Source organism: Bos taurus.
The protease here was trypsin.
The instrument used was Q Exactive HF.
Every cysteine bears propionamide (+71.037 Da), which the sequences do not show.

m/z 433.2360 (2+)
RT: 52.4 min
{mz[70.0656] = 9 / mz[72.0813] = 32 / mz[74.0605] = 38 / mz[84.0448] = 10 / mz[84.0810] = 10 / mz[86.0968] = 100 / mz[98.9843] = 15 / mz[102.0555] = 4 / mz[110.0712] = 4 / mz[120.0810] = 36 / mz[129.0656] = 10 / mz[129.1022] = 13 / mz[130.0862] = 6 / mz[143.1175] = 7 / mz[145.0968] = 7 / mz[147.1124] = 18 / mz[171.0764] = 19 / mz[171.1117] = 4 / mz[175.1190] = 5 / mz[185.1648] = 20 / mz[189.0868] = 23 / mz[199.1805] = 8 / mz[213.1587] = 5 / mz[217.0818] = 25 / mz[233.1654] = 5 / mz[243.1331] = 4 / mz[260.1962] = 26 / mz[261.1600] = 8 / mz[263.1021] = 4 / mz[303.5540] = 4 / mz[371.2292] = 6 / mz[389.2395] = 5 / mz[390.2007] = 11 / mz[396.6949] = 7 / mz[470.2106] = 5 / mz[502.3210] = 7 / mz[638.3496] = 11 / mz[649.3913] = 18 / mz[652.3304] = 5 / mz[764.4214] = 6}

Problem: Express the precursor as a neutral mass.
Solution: That works out to 864.457 Da: (m/z − 1.00728) × 2.

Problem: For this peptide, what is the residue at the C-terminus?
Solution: K = lysine.

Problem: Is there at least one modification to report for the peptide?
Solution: The answer is no.

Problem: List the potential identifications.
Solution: TDFLEIK
Confidence: confident

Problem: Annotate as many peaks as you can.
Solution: {"86.10": "immonium L/I", "74.06": "a(1)", "120.08": "immonium F", "260.20": "y(2)", "217.08": "b(2)", "189.09": "a(2)", "147.11": "y(1)", "649.39": "y(5)", "129.10": "y(1)-H2O", "390.20": "int FLE", "84.04": "immonium E-H2O", "84.08": "immonium K-NH3", "261.16": "int FL", "502.32": "y(4)", "130.09": "y(1)-NH3", "764.42": "y(6)", "371.23": "y(3)-H2O", "233.17": "int FL-CO", "389.24": "y(3)", "263.10": "int DF", "243.13": "int LE", "102.06": "immonium E"}